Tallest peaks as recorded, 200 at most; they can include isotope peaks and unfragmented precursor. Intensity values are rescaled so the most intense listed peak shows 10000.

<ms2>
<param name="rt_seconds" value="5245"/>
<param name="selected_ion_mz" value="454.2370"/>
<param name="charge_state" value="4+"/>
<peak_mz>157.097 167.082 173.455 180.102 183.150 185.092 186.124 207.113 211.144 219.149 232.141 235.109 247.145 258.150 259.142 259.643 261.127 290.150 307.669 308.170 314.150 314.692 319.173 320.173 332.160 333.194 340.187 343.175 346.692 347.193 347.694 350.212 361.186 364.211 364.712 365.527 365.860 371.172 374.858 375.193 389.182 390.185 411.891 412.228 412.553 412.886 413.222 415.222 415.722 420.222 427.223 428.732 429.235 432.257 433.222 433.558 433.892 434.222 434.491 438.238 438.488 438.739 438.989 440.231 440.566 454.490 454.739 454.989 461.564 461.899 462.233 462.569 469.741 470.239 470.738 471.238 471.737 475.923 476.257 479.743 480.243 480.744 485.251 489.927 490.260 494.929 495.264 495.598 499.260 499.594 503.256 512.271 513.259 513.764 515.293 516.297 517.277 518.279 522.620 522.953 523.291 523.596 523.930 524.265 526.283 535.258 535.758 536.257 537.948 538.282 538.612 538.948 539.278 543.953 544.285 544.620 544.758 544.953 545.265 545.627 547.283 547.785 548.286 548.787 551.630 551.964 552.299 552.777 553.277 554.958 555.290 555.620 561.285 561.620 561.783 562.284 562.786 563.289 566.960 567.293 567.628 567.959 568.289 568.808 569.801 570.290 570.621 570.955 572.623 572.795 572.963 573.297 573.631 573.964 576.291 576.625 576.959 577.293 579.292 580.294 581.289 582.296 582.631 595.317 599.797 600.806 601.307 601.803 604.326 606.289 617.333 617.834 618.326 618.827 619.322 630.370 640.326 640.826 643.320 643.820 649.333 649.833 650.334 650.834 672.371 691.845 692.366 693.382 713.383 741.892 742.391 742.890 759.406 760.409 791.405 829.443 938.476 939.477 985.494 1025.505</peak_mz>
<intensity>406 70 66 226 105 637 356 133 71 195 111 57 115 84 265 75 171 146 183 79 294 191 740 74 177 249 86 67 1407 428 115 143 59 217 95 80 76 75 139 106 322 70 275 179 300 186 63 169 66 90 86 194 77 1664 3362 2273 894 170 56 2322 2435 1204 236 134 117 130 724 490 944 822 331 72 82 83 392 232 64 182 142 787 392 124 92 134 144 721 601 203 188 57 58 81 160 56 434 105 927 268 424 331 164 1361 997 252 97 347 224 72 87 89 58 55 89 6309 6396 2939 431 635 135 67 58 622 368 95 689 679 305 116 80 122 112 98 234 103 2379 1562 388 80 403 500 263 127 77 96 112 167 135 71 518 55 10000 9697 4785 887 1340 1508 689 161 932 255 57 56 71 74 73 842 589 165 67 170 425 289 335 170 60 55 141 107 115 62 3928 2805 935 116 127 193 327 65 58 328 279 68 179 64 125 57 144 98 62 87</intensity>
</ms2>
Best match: PSFGKPLEEHLM[Oxidation]ISGR
Estimated probability: 0.99
Lower-ranked matches: none in contention
PTMs: oxidation on M12 | Error: -0.2 ppm | Share of listed intensity explained: 82% | Bond coverage: 14 of 15 | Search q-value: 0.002 | Protein: Rho GTPase-activating protein 44 (Arhgap44, Q5SSM3) | Protein positions: 251-266 | Organism: Mus musculus | Precursor neutral mass: 1812.919 Da
Fragment ions: 157.10 (a2+); 167.08 (b2-H2O+); 183.15 (internal-PL-CO); 185.09 (b2+); 186.12 (internal-GK); 207.11 (internal-SF-CO); 211.14 (internal-PL); 232.14 (y2+); 235.11 (internal-SF); 258.15 (y5-CH4SO++); 259.14 (b5++); 259.64 (b5++ isotope); 261.13 (internal-LM[Oxidation]); 290.15 (y5++); 307.67 (b6++); 308.17 (b6++ isotope); 314.15 (b3-H2O+); 314.69 (y6-CH4SO++); 319.17 (y3+); 320.17 (y3+ isotope); 332.16 (b3+); 333.19 (internal-FGK); 340.19 (internal-PLE); 346.69 (y6++); 347.19 (y6++ isotope); 347.69 (y6++ 2nd isotope); 361.19 (a4+); 364.21 (b7++); 364.71 (b7++ isotope); 371.17 (b4-H2O+); 374.86 (b10+++); 375.19 (b10+++ isotope); 389.18 (b4+); 390.19 (b4+ isotope); 412.55 (b11+++); 412.89 (b11+++ isotope); 413.22 (b11+++ 2nd isotope); 415.22 (y7++); 415.72 (y7++ isotope); 420.22 (b8-NH3++); 428.73 (b8++); 429.24 (b8++ isotope); 432.26 (y4+); 433.22 (y11+++); 433.56 (y11+++ isotope); 433.89 (y11+++ 2nd isotope); 438.24 (p-CH4SO++++); 438.49 (p-CH4SO++++ isotope); 438.74 (p-CH4SO++++ 2nd isotope); 438.99 (p-CH4SO++++ 3rd isotope); 461.56 (b12+++); 461.90 (b12+++ isotope); 462.23 (b12+++ 2nd isotope); 462.57 (b12+++ 3rd isotope); 470.74 (y8-H2O++); 471.24 (y8-H2O++ isotope); 471.74 (y8-H2O++ 2nd isotope); 475.92 (y12+++); 476.26 (y12+++ isotope); 479.74 (y8++); 480.24 (y8++ isotope); 480.74 (y8++ 2nd isotope); 494.93 (y13+++); 495.26 (y13+++ isotope); 495.60 (y13+++ 2nd isotope); 499.26 (b13+++); 499.59 (b13+++ isotope); 515.29 (y5-CH4SO+); 516.30 (y5-CH4SO+ isotope); 517.28 (b5+); 518.28 (b5+ isotope); 535.26 (y9-H2O++); 535.76 (y9-H2O++ isotope); 536.26 (y9-H2O++ 2nd isotope); 543.95 (y14+++); 544.29 (y14+++ isotope); 544.62 (y14+++ 2nd isotope); 544.95 (y14+++ 3rd isotope); 552.78 (b10-H2O++); 553.28 (b10-H2O++ isotope); 561.29 (y5-H2O+); 561.78 (b10++); 562.28 (b10++ isotope); 562.79 (b10++ 2nd isotope); 563.29 (b10++ 3rd isotope); 568.81 (y10-CH4SO++); 572.96 (y15+++); 573.30 (y15+++ isotope); 573.63 (y15+++ 2nd isotope); 573.96 (y15+++ 3rd isotope); 579.29 (y5+); 580.29 (y5+ isotope); 600.81 (y10++); 601.31 (y10++ isotope); 601.80 (y10++ 2nd isotope); 606.29 (internal-PLEEH); 617.33 (y11-CH4SO++); 617.83 (y11-CH4SO++ isotope); 618.33 (b11++); 618.83 (b11++ isotope); 640.33 (y11-H2O++); 640.83 (y11-H2O++ isotope); 649.33 (y11++); 649.83 (y11++ isotope); 650.33 (y11++ 2nd isotope); 650.83 (y11++ 3rd isotope); 691.85 (b12++); 713.38 (y12++); 741.89 (y13++); 742.39 (y13++ isotope); 742.89 (y13++ 2nd isotope); 829.44 (y7+); 985.49 (b9+)

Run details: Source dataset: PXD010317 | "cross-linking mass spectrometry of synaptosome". The sample under study is from Mus musculus. Recorded for this sample: run type: fraction series; strain: C57BL/6; material: hippocampus; extract: synaptosome fraction; treatment: DSSO cross-linking; fraction: SCX fraction 19. Protein digestion was performed with trypsin. Note that the data were acquired on LTQ Orbitrap Elite with CID fragmentation.